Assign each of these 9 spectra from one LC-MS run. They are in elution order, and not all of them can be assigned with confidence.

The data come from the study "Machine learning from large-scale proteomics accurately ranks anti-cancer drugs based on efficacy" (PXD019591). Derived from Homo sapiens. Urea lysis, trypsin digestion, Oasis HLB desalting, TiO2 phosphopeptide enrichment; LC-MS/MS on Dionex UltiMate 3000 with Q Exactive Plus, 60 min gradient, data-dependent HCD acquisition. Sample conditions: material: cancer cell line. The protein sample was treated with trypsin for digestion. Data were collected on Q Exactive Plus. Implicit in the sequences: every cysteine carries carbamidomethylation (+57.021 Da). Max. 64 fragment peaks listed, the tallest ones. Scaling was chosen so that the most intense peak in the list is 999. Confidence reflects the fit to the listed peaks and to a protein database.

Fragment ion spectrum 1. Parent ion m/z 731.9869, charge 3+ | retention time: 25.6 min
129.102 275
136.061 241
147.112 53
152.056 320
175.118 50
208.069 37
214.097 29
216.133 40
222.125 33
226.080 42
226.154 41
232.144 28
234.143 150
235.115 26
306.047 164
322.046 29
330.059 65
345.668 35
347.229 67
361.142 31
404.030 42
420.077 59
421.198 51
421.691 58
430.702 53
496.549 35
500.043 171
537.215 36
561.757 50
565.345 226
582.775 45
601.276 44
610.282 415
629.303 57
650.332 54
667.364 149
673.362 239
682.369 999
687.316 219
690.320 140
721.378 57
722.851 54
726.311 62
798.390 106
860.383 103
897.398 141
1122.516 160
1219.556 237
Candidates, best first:
- QSEKPHS[+79.9663]TPPQSCTSDLSK	tentative, 45%
- QSEKPHST[+79.9663]PPQSCTSDLSK	doubtful, 25%
- QS[+79.9663]EKPHSTPPQSCTSDLSK	doubtful, 20%
Too few site-determining ions to place the modification firmly.
Protein's organism: Homo sapiens | Neutral mass: 2192.939 Da
Annotated peaks for the leading candidate: 610.28 y11++, 129.10 y1-H2O, 1219.56 y11, 1122.52 y10, 234.14 y2, 897.40 y8, 690.32 b6-NH3, 347.23 y3, 726.31 prec-NH3+++, 650.33 y6, 147.11 y1, 561.76 y10++, 601.28 y11-H2O++, 216.13 y2-H2O

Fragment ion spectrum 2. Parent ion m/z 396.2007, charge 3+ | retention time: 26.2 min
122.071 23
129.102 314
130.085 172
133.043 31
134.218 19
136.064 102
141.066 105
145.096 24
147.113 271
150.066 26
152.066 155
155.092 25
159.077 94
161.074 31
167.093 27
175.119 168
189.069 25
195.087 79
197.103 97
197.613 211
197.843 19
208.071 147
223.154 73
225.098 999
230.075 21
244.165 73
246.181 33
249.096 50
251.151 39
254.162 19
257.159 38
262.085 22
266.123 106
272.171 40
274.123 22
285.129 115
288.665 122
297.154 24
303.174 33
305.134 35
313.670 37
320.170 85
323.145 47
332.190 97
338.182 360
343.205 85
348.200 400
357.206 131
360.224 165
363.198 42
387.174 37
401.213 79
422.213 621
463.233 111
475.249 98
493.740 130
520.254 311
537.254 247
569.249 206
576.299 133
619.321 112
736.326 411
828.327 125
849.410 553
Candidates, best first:
- ISHICTDNVK	confident, 99%
Precursor mass error: -0.8 ppm | Protein's organism: Homo sapiens | Neutral mass: 1185.580 Da
Annotated peaks: 849.41 y7, 736.33 y6, 338.18 b3, 129.10 y1-H2O, 147.11 y1, 537.25 y9++, 130.09 y1-NH3, 360.22 y3, 576.30 y5, 493.74 y8++, 475.25 y4, 320.17 b3-H2O, 246.18 y2, 133.04 imm. C(cam)

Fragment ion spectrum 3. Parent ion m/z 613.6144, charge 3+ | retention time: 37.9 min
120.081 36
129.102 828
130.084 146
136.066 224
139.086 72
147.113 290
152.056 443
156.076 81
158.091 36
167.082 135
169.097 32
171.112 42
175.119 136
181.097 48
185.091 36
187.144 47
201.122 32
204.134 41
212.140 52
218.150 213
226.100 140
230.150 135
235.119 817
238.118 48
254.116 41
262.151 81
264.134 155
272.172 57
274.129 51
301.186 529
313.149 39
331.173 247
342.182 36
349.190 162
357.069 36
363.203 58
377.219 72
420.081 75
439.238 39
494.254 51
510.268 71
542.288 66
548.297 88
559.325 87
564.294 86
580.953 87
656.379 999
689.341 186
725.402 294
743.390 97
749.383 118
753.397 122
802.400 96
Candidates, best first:
- HPTGNS[+79.9663]ITKS[+79.9663]PPLMAK	tentative, 55%
- HPTGNSIT[+79.9663]KS[+79.9663]PPLMAK	doubtful, 35%
- HPT[+79.9663]GNSITKS[+79.9663]PPLMAK	doubtful, 10%
Too few site-determining ions to place the modification firmly.
Protein's organism: Homo sapiens | Neutral mass: 1837.821 Da
Annotated peaks for the leading candidate: 656.38 y6, 129.10 y1-H2O, 235.12 b2, 725.40 y7-H3PO4, 147.11 y1, 218.15 y2, 689.34 b7-H3PO4, 349.19 y3, 130.08 y1-NH3, 230.15 TK internal, 802.40 y15-H3PO4++, 559.33 y5, 580.95 prec-H3PO4+++, 363.20 y7-H3PO4++, 212.14 TK-H2O internal, 254.12 b5++, 439.24 PPLM internal, 342.18 PLM internal, 201.12 y2-NH3

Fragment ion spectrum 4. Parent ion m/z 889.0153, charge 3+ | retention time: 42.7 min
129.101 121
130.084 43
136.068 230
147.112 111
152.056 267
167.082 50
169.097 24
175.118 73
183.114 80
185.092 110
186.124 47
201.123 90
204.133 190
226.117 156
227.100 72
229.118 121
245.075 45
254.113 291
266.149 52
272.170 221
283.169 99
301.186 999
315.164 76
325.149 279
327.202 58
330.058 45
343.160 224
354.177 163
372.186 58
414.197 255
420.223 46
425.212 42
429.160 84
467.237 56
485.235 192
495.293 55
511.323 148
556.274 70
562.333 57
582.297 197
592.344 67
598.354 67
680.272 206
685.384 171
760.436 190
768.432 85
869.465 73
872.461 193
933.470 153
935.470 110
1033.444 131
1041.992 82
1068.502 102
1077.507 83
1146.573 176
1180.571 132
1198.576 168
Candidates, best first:
- LDSSEMDHS[+79.9663]ENEDYTM[+15.9949]SSPLPGK	doubtful, 35%
- LDSS[+79.9663]EMDHSENEDYTM[+15.9949]SSPLPGK	doubtful, 30%
- LDS[+79.9663]SEMDHSENEDYTM[+15.9949]SSPLPGK	doubtful, 20%
Too few site-determining ions to place the modification firmly.
Protein's organism: Homo sapiens | Neutral mass: 2664.024 Da
Annotated peaks for the leading candidate: 301.19 y3, 204.13 y2, 685.38 y7, 933.47 y9, 511.32 y5, 129.10 y1-H2O, 229.12 b2, 147.11 y1, 201.12 a2, 869.47 y9-CH4SO, 598.35 y6, 467.24 y9++, 186.12 y2-H2O, 130.08 y1-NH3

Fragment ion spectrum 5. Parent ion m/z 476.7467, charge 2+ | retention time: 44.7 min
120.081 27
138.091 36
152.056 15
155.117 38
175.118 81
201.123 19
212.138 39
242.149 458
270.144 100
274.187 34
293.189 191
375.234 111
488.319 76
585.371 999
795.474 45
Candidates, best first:
- SS[+79.9663]IPITVR	tentative, 55%
- S[+79.9663]SIPITVR	tentative, 40%
Too few site-determining ions to place the modification firmly.
Protein's organism: Homo sapiens | Neutral mass: 951.479 Da
Annotated peaks for the leading candidate: 585.37 y5, 293.19 y5++, 375.23 y3, 270.14 b3-H3PO4, 175.12 y1, 488.32 y4, 274.19 y2, 201.12 TV internal

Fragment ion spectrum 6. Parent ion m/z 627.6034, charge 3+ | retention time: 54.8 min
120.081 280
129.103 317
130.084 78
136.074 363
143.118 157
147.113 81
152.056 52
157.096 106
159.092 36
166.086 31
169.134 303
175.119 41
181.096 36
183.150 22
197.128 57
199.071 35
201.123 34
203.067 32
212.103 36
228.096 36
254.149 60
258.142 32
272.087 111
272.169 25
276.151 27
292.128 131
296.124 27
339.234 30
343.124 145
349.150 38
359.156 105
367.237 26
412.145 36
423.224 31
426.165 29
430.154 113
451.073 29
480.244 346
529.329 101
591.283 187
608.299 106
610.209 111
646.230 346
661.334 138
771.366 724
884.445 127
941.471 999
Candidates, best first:
- SDS[+79.9663]ASSEPVGIYQGFEK	tentative, 60%
- SDSASS[+79.9663]EPVGIYQGFEK	doubtful, 20%
- SDSAS[+79.9663]SEPVGIYQGFEK	doubtful, 10%
- S[+79.9663]DSASSEPVGIYQGFEK	doubtful, 5%
Too few site-determining ions to place the modification firmly.
Protein's organism: Homo sapiens | Neutral mass: 1879.788 Da
Annotated peaks for the leading candidate: 941.47 y8, 771.37 y6, 136.07 imm. Y, 480.24 y4, 646.23 b7-H3PO4, 129.10 y1-H2O, 169.13 PV-CO internal, 120.08 imm. F, 591.28 y5-NH3, 343.12 b4-H3PO4, 292.13 YQ internal, 884.45 y7, 430.15 b5-H3PO4, 272.09 b3-H3PO4, 608.30 y5, 157.10 VG internal, 147.11 y1, 130.08 y1-NH3, 254.15 PVG internal, 197.13 PV internal, 349.15 YQG internal, 258.14 y2-H2O, 203.07 b2, 423.22 y3, 276.15 y2

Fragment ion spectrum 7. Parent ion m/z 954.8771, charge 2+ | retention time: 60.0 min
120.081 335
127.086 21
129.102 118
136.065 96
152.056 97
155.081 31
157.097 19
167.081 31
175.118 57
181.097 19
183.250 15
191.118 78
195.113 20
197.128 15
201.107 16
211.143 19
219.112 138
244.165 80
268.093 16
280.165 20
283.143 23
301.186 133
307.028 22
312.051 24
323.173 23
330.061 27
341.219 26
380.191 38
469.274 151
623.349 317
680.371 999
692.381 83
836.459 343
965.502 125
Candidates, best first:
- FAFS[+79.9663]S[+79.9663]EDEGVGPGPAGPK	fairly confident, 90%
Precursor mass error: +0.9 ppm | Protein's organism: Homo sapiens | Neutral mass: 1907.740 Da
Annotated peaks: 680.37 y8, 836.46 y10, 120.08 imm. F, 623.35 y7, 469.27 y5, 219.11 b2, 301.19 y3, 965.50 y11, 129.10 y1-H2O, 244.17 y2, 191.12 a2, 380.19 PGPAG internal, 155.08 GP internal, 323.17 PGPA internal, 127.09 GP-CO internal, 157.10 GV internal

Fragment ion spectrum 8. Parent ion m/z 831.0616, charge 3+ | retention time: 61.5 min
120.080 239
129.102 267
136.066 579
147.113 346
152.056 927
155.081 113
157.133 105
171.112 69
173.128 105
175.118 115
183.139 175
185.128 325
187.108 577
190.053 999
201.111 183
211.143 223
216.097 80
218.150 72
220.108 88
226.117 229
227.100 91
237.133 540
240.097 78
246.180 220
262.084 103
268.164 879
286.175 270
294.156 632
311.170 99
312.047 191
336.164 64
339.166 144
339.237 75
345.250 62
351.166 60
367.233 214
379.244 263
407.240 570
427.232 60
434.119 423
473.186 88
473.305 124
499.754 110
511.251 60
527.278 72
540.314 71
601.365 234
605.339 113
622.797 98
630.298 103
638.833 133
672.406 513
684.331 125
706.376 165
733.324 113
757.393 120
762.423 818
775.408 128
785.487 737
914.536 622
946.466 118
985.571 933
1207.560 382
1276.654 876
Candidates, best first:
- VHGLPTTS[+79.9663]PSGMNM[+15.9949]AELAQQVVK	tentative, 50%
- VHGLPTTS[+79.9663]PSGM[+15.9949]NMAELAQQVVK	tentative, 40%
Too few site-determining ions to place the modification firmly.
Protein's organism: Homo sapiens | Neutral mass: 2490.163 Da
Annotated peaks for the leading candidate: 985.57 y9, 268.16 GLP internal, 785.49 y7, 294.16 b3, 914.54 y8, 407.24 b4, 237.13 b2, 672.41 y6, 147.11 y1, 129.10 y1-H2O, 379.24 a4, 601.37 y5, 246.18 y2, 706.38 b7, 775.41 b8-H3PO4, 473.31 y4, 605.34 b6, 173.13 y3++, 345.25 y3, 427.23 AQQV internal

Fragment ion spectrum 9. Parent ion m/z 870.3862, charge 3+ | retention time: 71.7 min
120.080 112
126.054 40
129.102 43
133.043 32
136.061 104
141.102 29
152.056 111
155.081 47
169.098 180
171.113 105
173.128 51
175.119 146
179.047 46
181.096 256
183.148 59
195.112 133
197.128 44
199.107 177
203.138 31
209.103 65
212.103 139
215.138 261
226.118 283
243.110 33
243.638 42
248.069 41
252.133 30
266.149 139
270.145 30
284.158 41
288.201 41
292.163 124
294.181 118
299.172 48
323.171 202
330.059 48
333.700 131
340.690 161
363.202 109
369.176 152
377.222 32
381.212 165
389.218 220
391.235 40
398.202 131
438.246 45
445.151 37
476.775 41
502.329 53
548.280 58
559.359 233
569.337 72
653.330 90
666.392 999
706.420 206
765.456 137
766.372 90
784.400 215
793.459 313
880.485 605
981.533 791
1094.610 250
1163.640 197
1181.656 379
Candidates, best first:
- SCSQNDS[+79.9663]EEPTLSLTSSFGTILR	doubtful, 35%
- SCS[+79.9663]QNDSEEPTLSLTSSFGTILR	doubtful, 35%
- SCSQNDSEEPT[+79.9663]LSLTSSFGTILR	doubtful, 15%
- SCSQNDSEEPTLS[+79.9663]LTSSFGTILR	doubtful, 5%
Too few site-determining ions to place the modification firmly.
Protein's organism: Homo sapiens | Neutral mass: 2608.137 Da
Annotated peaks for the leading candidate: 981.53 y9, 880.49 y8, 1181.66 y11, 793.46 y7, 1094.61 y10, 559.36 y5, 706.42 y6, 1163.64 y11-H2O, 175.12 y1, 120.08 imm. F, 502.33 y4, 248.07 b2, 288.20 y2, 445.15 b4-H2O, 133.04 imm. C(cam)